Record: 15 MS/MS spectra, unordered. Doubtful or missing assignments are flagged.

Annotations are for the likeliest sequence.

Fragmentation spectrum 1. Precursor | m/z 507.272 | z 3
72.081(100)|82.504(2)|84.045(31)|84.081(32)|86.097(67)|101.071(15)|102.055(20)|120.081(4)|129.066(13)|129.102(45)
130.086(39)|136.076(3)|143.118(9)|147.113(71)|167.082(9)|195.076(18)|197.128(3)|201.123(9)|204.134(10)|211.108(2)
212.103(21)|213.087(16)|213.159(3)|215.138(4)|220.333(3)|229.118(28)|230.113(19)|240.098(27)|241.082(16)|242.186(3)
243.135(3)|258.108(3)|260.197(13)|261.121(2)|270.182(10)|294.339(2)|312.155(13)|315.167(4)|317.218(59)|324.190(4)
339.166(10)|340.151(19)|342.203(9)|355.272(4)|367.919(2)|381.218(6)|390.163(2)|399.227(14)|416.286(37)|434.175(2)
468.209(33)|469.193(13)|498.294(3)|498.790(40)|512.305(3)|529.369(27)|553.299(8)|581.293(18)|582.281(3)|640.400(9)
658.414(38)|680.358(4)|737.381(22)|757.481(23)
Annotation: none
Peptide candidates: unassigned

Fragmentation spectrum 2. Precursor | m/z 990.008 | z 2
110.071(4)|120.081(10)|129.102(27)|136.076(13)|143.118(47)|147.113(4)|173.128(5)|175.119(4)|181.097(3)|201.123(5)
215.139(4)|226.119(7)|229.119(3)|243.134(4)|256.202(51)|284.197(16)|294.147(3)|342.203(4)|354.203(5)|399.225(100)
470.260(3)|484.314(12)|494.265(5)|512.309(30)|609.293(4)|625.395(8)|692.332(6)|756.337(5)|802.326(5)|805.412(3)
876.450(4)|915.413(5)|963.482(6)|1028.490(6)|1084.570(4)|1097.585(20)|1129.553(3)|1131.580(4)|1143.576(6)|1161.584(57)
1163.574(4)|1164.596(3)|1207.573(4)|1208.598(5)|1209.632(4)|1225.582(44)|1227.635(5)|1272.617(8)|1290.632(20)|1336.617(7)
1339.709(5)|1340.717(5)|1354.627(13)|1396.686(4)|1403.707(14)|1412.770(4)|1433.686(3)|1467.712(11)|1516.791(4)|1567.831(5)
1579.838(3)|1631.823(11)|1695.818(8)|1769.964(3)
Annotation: none
Peptide candidates: none found

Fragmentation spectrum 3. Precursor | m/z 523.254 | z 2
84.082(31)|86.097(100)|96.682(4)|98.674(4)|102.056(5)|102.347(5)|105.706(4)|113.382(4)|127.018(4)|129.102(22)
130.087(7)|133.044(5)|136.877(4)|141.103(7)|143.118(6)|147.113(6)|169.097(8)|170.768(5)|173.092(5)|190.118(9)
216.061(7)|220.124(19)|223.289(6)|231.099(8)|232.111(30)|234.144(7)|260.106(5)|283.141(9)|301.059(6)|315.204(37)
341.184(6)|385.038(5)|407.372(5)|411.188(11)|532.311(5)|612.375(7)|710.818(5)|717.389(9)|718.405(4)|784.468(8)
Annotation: none
Peptide candidates: no peptide assigned

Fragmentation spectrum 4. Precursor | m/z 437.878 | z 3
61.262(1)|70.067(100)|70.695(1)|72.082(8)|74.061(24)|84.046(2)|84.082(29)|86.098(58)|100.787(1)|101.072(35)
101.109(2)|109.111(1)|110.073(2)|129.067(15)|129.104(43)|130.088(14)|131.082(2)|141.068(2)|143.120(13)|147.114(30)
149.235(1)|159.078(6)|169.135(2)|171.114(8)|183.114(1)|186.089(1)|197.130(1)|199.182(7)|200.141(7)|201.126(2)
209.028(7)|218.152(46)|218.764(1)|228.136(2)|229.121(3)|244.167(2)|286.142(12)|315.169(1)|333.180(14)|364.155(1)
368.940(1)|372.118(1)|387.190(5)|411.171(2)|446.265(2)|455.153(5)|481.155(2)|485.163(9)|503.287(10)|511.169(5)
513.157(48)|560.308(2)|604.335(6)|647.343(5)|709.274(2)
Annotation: none
Peptide candidates: no reliable match

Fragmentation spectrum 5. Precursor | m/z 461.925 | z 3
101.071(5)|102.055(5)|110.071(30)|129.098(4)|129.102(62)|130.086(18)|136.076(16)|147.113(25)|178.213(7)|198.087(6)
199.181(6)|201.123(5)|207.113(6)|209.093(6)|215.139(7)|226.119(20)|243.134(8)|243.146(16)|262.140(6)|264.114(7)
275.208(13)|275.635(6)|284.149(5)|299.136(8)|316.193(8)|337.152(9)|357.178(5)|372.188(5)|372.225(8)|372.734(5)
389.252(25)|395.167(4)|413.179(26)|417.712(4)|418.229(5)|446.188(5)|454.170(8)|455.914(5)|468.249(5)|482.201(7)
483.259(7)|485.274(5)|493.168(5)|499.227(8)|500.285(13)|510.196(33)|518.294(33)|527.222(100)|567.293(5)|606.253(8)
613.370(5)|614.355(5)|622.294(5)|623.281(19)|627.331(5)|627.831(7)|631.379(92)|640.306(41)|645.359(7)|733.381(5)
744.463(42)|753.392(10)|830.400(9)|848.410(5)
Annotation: none
Peptide candidates: no reliable match

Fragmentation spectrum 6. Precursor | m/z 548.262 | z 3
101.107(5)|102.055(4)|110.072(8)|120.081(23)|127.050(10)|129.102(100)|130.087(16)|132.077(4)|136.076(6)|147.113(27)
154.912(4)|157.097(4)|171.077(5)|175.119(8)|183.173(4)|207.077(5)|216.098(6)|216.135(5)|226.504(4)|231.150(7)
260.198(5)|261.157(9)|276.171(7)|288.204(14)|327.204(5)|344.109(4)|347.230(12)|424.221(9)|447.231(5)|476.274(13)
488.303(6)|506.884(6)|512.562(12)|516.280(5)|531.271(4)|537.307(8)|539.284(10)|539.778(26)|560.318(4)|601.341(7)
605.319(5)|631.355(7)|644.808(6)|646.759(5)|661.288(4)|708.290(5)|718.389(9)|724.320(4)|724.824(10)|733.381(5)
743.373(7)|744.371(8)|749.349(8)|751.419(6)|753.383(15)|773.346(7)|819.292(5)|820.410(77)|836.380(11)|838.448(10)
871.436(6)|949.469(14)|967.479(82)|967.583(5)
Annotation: none
Peptide candidates: none found

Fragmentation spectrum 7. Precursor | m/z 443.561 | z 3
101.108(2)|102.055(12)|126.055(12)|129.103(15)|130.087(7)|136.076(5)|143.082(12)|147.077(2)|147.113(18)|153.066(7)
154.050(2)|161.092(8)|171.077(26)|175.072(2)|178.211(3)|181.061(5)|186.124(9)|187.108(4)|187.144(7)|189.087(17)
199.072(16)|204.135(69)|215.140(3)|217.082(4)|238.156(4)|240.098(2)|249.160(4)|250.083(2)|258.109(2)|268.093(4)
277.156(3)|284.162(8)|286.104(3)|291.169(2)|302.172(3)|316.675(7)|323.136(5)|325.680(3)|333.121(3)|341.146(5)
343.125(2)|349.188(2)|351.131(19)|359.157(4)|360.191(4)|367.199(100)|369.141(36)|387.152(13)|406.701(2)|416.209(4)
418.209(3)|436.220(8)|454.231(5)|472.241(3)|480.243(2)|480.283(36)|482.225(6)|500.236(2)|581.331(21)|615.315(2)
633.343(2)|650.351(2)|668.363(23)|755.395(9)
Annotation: none
Peptide candidates: no confident match

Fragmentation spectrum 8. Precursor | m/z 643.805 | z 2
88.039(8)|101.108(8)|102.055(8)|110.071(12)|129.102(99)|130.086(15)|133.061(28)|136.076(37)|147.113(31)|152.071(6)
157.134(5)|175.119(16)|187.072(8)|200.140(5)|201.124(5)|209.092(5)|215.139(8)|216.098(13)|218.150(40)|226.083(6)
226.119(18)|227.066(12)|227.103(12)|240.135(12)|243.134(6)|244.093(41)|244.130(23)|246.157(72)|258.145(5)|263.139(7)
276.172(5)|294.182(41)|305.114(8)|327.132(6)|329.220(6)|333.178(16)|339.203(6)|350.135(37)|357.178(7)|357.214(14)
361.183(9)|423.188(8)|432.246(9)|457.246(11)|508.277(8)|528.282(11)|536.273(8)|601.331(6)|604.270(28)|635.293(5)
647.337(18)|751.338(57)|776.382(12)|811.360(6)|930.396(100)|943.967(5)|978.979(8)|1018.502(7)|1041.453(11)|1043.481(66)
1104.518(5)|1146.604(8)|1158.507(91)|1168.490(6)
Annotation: none
Peptide candidates: none found

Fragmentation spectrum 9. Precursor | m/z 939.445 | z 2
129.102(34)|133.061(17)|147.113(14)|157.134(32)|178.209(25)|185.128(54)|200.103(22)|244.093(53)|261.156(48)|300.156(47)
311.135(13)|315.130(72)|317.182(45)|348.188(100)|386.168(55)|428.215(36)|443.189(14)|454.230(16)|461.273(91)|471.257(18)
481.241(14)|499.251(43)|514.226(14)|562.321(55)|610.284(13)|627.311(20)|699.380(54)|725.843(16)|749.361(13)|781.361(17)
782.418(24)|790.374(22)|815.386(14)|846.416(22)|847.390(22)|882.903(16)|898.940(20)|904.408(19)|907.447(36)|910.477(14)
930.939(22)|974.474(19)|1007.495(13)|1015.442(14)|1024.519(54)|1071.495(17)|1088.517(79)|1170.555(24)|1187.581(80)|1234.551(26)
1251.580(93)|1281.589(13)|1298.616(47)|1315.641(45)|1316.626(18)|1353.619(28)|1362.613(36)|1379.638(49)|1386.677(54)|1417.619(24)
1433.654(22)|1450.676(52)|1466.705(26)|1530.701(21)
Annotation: none
Peptide candidates: none found

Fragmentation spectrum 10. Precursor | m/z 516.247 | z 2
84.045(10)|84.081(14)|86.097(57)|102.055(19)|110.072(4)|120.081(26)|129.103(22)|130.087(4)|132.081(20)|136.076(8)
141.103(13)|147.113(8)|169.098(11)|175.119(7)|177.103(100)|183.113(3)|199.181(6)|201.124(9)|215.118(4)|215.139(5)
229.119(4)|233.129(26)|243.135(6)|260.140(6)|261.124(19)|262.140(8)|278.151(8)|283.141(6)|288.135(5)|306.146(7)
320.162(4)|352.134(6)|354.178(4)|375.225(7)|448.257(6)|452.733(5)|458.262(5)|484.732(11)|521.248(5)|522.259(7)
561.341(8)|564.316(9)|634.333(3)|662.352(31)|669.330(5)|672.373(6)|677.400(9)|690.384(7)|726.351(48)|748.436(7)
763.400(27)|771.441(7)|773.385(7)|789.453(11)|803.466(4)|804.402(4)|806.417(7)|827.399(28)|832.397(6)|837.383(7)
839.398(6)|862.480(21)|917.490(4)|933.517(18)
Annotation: none
Peptide candidates: unknown

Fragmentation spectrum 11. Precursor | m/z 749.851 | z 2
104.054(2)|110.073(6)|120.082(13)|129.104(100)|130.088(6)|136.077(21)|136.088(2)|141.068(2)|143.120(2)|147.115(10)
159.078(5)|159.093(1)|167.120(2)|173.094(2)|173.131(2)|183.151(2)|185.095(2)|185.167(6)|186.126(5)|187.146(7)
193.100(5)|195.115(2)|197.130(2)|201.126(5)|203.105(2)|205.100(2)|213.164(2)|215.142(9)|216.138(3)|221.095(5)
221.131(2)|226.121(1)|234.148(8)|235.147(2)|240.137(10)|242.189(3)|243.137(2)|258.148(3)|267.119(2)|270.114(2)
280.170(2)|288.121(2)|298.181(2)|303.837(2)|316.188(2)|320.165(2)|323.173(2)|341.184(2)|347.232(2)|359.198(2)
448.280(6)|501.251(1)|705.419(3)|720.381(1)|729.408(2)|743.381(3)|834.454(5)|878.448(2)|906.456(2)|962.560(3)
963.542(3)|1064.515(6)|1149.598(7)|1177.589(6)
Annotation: none
Peptide candidates: no peptide assigned

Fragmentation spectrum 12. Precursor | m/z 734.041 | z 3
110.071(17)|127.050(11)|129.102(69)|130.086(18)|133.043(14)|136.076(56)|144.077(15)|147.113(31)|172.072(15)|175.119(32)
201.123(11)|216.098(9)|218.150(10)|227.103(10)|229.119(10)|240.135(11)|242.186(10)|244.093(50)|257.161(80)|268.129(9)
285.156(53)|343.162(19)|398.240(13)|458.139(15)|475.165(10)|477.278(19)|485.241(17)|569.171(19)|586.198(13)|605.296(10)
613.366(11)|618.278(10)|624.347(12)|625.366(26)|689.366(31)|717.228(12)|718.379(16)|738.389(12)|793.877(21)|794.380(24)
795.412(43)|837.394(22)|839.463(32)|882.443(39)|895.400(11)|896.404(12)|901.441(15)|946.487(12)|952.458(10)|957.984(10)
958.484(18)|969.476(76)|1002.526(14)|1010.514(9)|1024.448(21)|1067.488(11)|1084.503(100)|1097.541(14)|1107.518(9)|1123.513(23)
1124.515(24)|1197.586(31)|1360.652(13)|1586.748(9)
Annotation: none
Peptide candidates: unknown

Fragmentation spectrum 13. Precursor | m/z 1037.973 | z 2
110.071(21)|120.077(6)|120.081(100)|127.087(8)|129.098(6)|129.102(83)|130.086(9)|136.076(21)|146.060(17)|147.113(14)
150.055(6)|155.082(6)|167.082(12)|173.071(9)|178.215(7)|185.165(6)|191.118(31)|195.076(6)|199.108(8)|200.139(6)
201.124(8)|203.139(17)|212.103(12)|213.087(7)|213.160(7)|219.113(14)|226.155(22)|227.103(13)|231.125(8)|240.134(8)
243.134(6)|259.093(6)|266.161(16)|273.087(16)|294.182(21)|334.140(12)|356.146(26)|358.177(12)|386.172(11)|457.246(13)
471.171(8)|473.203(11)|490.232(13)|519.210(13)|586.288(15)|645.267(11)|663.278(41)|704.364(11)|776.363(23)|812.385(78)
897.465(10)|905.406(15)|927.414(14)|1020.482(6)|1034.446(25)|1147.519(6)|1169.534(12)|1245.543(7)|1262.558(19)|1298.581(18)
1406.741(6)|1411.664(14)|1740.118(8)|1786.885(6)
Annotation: none
Peptide candidates: no peptide assigned

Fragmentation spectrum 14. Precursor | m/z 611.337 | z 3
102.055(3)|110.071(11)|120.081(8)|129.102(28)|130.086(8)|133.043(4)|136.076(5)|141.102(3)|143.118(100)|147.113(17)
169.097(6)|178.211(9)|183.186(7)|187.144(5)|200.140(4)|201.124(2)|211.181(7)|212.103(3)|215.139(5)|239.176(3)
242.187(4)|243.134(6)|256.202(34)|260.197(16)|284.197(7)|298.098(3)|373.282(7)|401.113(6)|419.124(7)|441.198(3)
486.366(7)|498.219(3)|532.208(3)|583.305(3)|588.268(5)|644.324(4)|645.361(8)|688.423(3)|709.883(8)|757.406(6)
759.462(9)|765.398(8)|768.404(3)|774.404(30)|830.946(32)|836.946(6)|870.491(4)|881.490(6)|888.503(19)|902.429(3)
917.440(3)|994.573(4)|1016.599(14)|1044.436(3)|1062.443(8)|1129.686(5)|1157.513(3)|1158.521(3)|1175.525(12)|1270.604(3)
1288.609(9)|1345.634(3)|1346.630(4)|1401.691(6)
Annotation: none
Peptide candidates: no reliable match

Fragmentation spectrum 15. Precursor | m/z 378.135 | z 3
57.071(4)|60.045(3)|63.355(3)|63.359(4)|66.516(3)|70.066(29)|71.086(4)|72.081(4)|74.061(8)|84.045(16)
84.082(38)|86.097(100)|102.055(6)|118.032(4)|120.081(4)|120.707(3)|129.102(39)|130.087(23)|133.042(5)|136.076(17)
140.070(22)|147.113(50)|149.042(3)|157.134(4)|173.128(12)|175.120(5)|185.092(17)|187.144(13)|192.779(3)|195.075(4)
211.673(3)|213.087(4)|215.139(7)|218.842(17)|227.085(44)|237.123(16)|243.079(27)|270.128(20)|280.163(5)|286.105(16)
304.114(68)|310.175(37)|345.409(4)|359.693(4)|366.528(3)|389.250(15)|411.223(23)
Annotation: none
Peptide candidates: not identified

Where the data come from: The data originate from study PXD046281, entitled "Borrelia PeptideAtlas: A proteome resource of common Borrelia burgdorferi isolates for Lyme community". Species: Borreliella burgdorferi.